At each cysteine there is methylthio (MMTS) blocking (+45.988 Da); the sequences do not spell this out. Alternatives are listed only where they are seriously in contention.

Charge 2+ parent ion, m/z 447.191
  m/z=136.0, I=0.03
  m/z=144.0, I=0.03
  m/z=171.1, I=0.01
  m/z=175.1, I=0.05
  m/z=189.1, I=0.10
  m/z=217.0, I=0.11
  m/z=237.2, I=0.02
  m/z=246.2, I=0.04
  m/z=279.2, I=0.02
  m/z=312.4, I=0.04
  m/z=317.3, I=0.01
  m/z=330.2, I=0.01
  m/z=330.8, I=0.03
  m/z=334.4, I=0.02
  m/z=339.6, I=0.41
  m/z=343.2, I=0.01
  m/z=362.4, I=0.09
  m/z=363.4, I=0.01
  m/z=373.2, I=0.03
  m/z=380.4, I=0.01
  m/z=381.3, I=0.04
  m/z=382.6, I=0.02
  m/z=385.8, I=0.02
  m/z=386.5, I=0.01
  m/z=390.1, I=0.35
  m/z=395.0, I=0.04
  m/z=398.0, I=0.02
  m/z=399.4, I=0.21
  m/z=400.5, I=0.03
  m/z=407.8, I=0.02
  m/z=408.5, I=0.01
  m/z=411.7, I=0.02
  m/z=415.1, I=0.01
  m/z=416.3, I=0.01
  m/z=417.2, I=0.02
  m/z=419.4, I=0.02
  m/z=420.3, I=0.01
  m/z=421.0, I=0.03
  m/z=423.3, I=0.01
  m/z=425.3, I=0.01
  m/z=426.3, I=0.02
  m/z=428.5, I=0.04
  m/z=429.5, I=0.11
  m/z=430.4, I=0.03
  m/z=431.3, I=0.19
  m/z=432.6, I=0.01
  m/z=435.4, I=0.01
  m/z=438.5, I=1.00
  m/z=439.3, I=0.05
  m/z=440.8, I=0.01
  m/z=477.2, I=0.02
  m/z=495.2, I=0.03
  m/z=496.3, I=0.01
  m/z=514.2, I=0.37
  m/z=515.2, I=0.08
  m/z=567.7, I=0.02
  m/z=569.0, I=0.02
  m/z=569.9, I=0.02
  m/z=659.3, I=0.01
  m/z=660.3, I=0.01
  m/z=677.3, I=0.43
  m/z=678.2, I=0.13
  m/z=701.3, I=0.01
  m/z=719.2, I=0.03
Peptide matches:
1) DTYDSHR, probability 99%
Elemental formula: C36H52N12O15; Monoisotopic mass: 892.3675 Da; Matched intensity: 67%; Bonds covered: 5 of 6; Protein: RNA-binding protein lark (BEMITA_LOCUS11338, A0A9P0F5J6); Organism: Bemisia tabaci; Order taken from the database: S5-H6
Annotated peaks:
  m/z=136.0, I=0.03 <imm. Y>
  m/z=144.0, I=0.03 <unassigned>
  m/z=171.1, I=0.01 <unassigned>
  m/z=175.1, I=0.05 <y(1)>
  m/z=189.1, I=0.10 <a(2)>
  m/z=217.0, I=0.11 <b(2)>
  m/z=237.2, I=0.02 <unassigned>
  m/z=246.2, I=0.04 <unassigned>
  m/z=279.2, I=0.02 <unassigned>
  m/z=312.4, I=0.04 <unassigned>
  m/z=317.3, I=0.01 <unassigned>
  m/z=330.2, I=0.01 <unassigned>
  m/z=330.8, I=0.03 <unassigned>
  m/z=334.4, I=0.02 <unassigned>
  m/z=339.6, I=0.41 <y(5)²⁺>
  m/z=343.2, I=0.01 <unassigned>
  m/z=362.4, I=0.09 <unassigned>
  m/z=363.4, I=0.01 <unassigned>
  m/z=373.2, I=0.03 <unassigned>
  m/z=380.4, I=0.01 <unassigned>
  m/z=381.3, I=0.04 <unassigned>
  m/z=382.6, I=0.02 <unassigned>
  m/z=385.8, I=0.02 <unassigned>
  m/z=386.5, I=0.01 <unassigned>
  m/z=390.1, I=0.35 <y(6)²⁺>
  m/z=395.0, I=0.04 <unassigned>
  m/z=398.0, I=0.02 <unassigned>
  m/z=399.4, I=0.21 <unassigned>
  m/z=400.5, I=0.03 <unassigned>
  m/z=407.8, I=0.02 <unassigned>
  m/z=408.5, I=0.01 <unassigned>
  m/z=411.7, I=0.02 <unassigned>
  m/z=415.1, I=0.01 <unassigned>
  m/z=416.3, I=0.01 <unassigned>
  m/z=417.2, I=0.02 <unassigned>
  m/z=419.4, I=0.02 <unassigned>
  m/z=420.3, I=0.01 <unassigned>
  m/z=421.0, I=0.03 <unassigned>
  m/z=423.3, I=0.01 <unassigned>
  m/z=425.3, I=0.01 <unassigned>
  m/z=426.3, I=0.02 <unassigned>
  m/z=428.5, I=0.04 <unassigned>
  m/z=429.5, I=0.11 <unassigned>
  m/z=430.4, I=0.03 <unassigned>
  m/z=431.3, I=0.19 <unassigned>
  m/z=432.6, I=0.01 <unassigned>
  m/z=435.4, I=0.01 <unassigned>
  m/z=438.5, I=1.00 <prec-H2O²⁺>
  m/z=439.3, I=0.05 <unassigned>
  m/z=440.8, I=0.01 <unassigned>
  m/z=477.2, I=0.02 <unassigned>
  m/z=495.2, I=0.03 <b(4)>
  m/z=496.3, I=0.01 <unassigned>
  m/z=514.2, I=0.37 <y(4)>
  m/z=515.2, I=0.08 <y(4) M+1>
  m/z=567.7, I=0.02 <unassigned>
  m/z=569.0, I=0.02 <unassigned>
  m/z=569.9, I=0.02 <unassigned>
  m/z=659.3, I=0.01 <unassigned>
  m/z=660.3, I=0.01 <unassigned>
  m/z=677.3, I=0.43 <y(5)>
  m/z=678.2, I=0.13 <y(5) M+1>
  m/z=701.3, I=0.01 <unassigned>
  m/z=719.2, I=0.03 <b(6)>

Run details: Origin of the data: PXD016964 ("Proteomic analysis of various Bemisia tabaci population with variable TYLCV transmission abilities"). Sample from Bemisia tabaci. Sample details: material: whole adult insects; medium: cotton seedlings. The protein sample was treated with trypsin for digestion. Spectrometer: LTQ Orbitrap Velos. Fragment m/z values are accurate only to about 0.5.